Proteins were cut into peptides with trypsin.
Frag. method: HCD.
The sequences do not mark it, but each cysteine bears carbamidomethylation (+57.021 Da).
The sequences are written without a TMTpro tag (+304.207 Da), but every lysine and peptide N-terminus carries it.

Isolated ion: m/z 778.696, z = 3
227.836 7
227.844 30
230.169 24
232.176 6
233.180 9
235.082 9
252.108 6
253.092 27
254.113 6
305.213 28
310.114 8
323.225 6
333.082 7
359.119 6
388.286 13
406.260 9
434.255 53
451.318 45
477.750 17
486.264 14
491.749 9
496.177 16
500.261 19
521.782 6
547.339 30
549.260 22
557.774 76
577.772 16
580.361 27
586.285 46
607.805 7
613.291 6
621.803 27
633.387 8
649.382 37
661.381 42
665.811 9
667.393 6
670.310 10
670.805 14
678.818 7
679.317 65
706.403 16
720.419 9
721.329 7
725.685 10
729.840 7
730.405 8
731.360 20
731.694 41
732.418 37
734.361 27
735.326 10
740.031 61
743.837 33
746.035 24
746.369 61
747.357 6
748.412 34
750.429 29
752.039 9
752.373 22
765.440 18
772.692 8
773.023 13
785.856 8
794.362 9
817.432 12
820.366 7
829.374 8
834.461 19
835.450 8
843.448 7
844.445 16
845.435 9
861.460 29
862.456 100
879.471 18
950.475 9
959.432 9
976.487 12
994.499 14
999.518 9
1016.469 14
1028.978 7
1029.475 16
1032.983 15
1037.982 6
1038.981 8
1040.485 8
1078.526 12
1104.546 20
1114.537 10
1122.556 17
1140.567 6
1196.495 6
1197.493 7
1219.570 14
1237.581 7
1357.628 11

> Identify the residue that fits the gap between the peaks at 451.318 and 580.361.
The spacing comes out at 129.043. That corresponds to glutamate (E), residue mass 129.043.

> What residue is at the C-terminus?
That is lysine (K).

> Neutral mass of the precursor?
Taking the proton mass 1.00728 off the m/z and then multiplying by 3 gives 2333.066 Da.

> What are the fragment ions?
y1 +K 451.32, y2 +E 580.36, y3 +S[Phospho] 747.36, b1 +E 434.26, b2 +L 547.34, b3 +N 661.38, b4 +S 748.41, b5 +N 862.46, b6 +H 999.52, b6^2 500.26, b7 +D 1114.54, b7^2 557.77, b8^2 +G 586.29, b9^2 +A 621.80, b10 +D 1357.63, b10^2 679.32, b11^2 +E 743.84, b12^2 +T 794.36, y3-98 649.38, y4-98 750.43, y5-98 879.47, y5-18 959.43, y6-98 994.50, y8-98 1122.56, y9-98 1237.58, b4-18 730.41, b5-18 844.45, b5-17 845.44, b6-17^2 491.75, b7-17^2 549.26, b8-17^2 577.77, b9-17^2 613.29, b10-18^2 670.31, b10-17^2 670.81, b11-17^2 735.33, b12-17^2 785.86, a1 406.26, a3 633.39, a4 720.42, a5 834.46, prec-98^3 746.04, prec-18^3 772.69, prec-17^3 773.02, internal NH 252.11, internal HD 253.09, internal HDG 310.11, internal DGAD 359.12, tag ion 305.21, prec-98^3+i 746.37

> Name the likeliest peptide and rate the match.
#1 ELNSNHDGADETS[Phospho]EK, 90%
#2 ELNSNHDGADET[Phospho]SEK, 5%
Same sequence; the site is what is uncertain.

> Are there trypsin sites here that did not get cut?
None present.

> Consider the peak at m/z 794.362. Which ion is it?
m/z 794.362 is labelled b12^2, which refers to the first 12 residues (ELNSNHDGADET), charge 2+.